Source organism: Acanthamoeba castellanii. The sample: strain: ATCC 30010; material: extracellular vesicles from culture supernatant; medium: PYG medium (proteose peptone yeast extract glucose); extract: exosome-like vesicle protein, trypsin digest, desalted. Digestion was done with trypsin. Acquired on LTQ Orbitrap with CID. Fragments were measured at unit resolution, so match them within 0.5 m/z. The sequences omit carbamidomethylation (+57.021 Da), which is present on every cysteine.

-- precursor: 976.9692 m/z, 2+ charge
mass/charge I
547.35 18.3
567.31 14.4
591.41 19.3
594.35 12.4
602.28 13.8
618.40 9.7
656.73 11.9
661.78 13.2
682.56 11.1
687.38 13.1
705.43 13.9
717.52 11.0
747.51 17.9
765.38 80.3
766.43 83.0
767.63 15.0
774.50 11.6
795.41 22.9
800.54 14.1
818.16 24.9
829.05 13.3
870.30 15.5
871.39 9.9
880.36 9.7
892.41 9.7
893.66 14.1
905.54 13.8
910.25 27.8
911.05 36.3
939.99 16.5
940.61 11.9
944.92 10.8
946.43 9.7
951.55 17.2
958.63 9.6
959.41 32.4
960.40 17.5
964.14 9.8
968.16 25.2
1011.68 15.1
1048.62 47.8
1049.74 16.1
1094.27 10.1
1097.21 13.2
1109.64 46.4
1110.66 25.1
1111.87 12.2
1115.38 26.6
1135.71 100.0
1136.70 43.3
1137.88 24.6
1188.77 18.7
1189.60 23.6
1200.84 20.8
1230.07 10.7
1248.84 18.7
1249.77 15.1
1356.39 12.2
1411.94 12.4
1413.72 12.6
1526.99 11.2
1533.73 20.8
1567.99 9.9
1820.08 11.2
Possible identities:
  TPLDDYISAPDPTFSWK, probability 99%
Modified residues: none
Formula: C91H129N19O29
Theoretical neutral mass: 1951.9204 Da
Share of listed intensity explained: 39%
From protein: PhoPQactivated pathogenicity-related protein-like protein, putative (ACA1_227830, L8H8Q5)
Neutral mass: 1951.924 Da
Termini: one end was not made by the enzyme
Assigned peaks: y4+ = 567.31, b6-H2O+ = 687.38, b6+ = 705.43, y6-H2O+ = 747.51, y6+ = 765.38, b7-H2O+ = 800.54, y7+ = 880.36, b8+ = 905.54, b9-H2O+ = 958.63, precursor-H2O++ = 968.16, y9+ = 1048.62, y9+ isotope = 1049.74, y10+ = 1135.71, y10+ isotope = 1136.70, b11+ = 1188.77, y11+ = 1248.84, y11+ isotope = 1249.77, y12+ = 1411.94, y13+ = 1526.99, b14+ = 1533.73